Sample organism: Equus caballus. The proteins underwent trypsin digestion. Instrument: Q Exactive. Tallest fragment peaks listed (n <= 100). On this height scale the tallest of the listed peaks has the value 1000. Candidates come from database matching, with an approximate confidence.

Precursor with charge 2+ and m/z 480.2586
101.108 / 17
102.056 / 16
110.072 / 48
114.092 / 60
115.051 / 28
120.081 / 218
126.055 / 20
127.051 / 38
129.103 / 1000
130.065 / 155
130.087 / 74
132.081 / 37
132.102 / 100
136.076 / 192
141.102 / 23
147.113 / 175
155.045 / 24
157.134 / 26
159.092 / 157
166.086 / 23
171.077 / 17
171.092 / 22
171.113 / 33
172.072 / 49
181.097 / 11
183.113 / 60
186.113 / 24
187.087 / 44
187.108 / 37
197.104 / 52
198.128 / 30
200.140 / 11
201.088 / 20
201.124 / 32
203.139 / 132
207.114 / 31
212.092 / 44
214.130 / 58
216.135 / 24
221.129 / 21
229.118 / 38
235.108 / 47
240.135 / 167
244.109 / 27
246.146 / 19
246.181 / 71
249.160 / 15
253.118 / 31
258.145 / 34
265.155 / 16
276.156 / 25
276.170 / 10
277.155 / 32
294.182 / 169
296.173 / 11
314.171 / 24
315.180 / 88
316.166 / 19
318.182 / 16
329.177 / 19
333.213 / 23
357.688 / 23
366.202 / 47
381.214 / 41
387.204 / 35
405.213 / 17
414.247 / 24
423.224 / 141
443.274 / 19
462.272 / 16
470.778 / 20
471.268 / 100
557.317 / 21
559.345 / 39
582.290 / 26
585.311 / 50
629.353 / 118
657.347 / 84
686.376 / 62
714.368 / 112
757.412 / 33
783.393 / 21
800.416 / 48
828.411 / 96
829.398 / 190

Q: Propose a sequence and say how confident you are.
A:
1. GRVTGWGNL - 0.99

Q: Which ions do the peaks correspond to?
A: y1-H2O (114.092), y1 (132.102), immonium W (159.092), b2-NH3 (197.104), b2 (214.130), y2-NH3 (229.118), y2 (246.146), b3-NH3 (296.173), b6 2+ (329.177), b7 2+ (357.688), b4 (414.247), a5 (443.274), b5 (471.268), a6 (629.353), b6 (657.347), a7 (686.376), b7 (714.368), a8 (800.416), b8 (828.411)

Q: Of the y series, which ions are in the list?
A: y1 and y2.

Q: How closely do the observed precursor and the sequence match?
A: Compared with the calculated m/z (480.2565), the error amounts to +4.4 ppm.

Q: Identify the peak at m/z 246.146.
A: m/z 246.146, ion y2, the last 2 residues (NL), charge 1+.